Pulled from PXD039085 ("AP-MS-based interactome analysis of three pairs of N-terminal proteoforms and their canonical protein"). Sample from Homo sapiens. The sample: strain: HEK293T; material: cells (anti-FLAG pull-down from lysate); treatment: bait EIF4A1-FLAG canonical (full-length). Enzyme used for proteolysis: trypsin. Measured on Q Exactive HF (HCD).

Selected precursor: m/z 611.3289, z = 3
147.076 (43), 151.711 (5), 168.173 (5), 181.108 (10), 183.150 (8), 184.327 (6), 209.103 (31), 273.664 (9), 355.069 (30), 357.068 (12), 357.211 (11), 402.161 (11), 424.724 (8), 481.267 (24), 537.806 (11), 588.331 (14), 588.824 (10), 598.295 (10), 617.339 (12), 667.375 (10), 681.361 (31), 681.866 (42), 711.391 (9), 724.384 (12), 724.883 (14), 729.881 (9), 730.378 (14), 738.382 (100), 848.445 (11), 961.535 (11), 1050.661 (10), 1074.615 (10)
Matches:
  HAFEIIHLLTGENPLQ | 0.99
Calculated monoisotopic mass: 1830.9628 Da
Error: +1.1 ppm
Share of listed intensity explained: 74%
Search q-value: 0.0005
Protein: Small ribosomal subunit protein uS7 (RPS5, P46782)
Taxon: Homo sapiens
Observed mass: 1830.965 Da
Peaks accounted for: 738.382 (b13++) | 147.076 (y1) | 681.866 (b12++ isotope) | 681.361 (b12++) | 209.103 (b2) | 481.267 (b8++) | 730.378 (b13-NH3++ isotope) | 588.331 (b10++) | 848.445 (b7) | 402.161 (int. TGEN) | 537.806 (b9++) | 961.535 (b8) | 357.211 (y3) | 1074.615 (b9) | 181.108 (a2) | 598.295 (b5) | 711.391 (b6) | 729.881 (b13-NH3++) | 424.724 (b7++)